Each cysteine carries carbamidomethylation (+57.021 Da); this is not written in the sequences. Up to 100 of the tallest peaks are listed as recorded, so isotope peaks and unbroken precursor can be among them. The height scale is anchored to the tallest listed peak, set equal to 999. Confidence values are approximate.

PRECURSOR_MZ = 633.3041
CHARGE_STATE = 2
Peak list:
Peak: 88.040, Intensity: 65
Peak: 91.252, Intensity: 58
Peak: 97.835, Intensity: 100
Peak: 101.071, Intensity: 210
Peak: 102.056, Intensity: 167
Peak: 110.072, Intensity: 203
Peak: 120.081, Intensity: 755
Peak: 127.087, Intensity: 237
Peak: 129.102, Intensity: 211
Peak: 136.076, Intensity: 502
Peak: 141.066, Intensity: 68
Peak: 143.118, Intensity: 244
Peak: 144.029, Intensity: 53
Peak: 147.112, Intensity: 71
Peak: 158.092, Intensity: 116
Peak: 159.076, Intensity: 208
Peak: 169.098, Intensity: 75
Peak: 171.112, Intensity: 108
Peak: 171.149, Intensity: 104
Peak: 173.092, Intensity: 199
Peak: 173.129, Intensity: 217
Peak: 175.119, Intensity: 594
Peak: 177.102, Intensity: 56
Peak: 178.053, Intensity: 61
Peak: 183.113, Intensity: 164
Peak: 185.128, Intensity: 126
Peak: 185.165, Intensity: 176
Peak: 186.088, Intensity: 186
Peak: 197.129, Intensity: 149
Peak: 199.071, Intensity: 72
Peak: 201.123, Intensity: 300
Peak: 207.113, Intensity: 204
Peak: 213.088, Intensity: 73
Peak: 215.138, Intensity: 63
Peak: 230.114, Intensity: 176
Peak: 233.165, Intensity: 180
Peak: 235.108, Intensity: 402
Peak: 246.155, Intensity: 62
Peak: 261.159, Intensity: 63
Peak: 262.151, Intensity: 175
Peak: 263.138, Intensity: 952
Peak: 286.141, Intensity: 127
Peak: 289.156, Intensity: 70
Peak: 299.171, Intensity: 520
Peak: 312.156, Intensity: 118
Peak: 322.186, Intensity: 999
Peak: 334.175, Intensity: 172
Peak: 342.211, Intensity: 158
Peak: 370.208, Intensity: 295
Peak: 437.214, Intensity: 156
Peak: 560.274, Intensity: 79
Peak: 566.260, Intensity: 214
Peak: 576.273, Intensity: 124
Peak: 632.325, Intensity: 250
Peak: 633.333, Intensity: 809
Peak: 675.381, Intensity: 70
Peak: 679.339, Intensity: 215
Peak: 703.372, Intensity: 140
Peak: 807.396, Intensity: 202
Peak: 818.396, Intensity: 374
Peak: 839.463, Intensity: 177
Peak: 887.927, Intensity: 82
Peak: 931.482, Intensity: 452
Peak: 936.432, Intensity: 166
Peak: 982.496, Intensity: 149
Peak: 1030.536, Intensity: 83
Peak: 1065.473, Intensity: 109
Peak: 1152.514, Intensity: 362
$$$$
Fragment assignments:
mz,ion
322.186,y2
120.081,immonium F
175.119,y1
1152.514,y9
201.123,b2
173.129,a2
679.339,y5
566.260,y4
101.071,immonium Q
807.396,y6
102.056,immonium E
936.432,y7
183.113,b2-H2O
437.214,y3
312.156,b3-H2O
158.092,y1-NH3
1065.473,y8
Top candidate: ISEEQLEN[+0.9840]FR
Estimated confidence: firm
Calculated mass: 1264.5935 Da | Explained intensity: 34% | Species: Pseudomonas aeruginosa | Precursor neutral mass: 1264.594 Da | Order not shown by the fragments: none

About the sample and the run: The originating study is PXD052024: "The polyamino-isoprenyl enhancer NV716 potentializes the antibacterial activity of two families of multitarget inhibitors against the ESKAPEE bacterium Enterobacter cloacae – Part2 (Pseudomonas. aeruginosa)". The material is from Pseudomonas aeruginosa BWHPSA046. Lysate (1 mg/mL) incubated with CyC32yne 200 µM or DMSO overnight; click reaction with desthiobiotin-PEG3-azide; acetone precipitation; streptavidin enrichment; in-gel trypsin digestion; nanoLC-MS/MS on Q Exactive Plus (HCD). Recorded for this sample: strain: PAO1; material: total cell lysate; extract: streptavidin enrichment of desthiobiotin-clicked proteins. enzyme=trypsin. Measured on Q Exactive Plus. Fragment peaks have been charge-reduced to 1+ wherever their charge could be determined.